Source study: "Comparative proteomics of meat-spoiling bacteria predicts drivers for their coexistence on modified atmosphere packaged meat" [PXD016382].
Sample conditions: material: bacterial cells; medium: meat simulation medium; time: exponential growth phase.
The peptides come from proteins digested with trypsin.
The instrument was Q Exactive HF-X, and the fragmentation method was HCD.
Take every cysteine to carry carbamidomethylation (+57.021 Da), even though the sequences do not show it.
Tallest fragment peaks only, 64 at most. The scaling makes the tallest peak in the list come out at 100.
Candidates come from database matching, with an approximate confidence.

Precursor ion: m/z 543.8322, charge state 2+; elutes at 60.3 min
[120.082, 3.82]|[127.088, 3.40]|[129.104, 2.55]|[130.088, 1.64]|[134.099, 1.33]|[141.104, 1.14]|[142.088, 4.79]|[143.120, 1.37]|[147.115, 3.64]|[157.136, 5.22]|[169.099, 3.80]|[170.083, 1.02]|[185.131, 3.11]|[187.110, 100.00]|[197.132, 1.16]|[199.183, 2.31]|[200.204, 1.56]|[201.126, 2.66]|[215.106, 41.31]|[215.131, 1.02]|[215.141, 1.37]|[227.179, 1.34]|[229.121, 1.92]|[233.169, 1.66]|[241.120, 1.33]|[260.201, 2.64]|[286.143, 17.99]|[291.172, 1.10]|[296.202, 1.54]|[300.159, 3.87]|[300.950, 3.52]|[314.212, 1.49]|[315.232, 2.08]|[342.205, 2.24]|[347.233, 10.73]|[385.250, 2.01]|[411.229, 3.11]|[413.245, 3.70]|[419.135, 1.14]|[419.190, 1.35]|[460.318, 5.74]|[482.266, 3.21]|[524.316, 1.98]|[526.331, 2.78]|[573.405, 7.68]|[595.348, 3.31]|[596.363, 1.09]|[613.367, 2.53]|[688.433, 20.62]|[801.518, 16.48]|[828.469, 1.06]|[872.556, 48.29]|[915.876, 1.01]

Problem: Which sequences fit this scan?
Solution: DVALDILSLK, very high, 99%

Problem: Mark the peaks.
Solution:
y(1) 147.115
y(2) 260.201
y(3) 347.233
y(4) 460.318
y(5) 573.405
y(6) 688.433
y(7) 801.518
y(8) 872.556
b(2) 215.106
b(3) 286.143
y(1)-H2O 129.104
y(1)-NH3 130.088
a(2) 187.110
internal AL-CO 157.136
internal AL 185.131
internal IL-CO 199.183
internal LS 201.126
internal IL 227.179
internal LD 229.121
internal ILS-H2O 296.202
internal ALD 300.159
internal ILS 314.212
internal LDI 342.205
internal ALDI 413.245

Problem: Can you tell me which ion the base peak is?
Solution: That peak, m/z 187.110, is a(2): the first 2 residues (DV), charge 1+, minus CO.

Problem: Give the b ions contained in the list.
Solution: b2 and b3.

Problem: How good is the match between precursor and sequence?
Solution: Computed m/z 543.8239, giving +15.3 ppm error.

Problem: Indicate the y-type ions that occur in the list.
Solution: y1, y2, y3, y4, y5, y6, y7 and y8.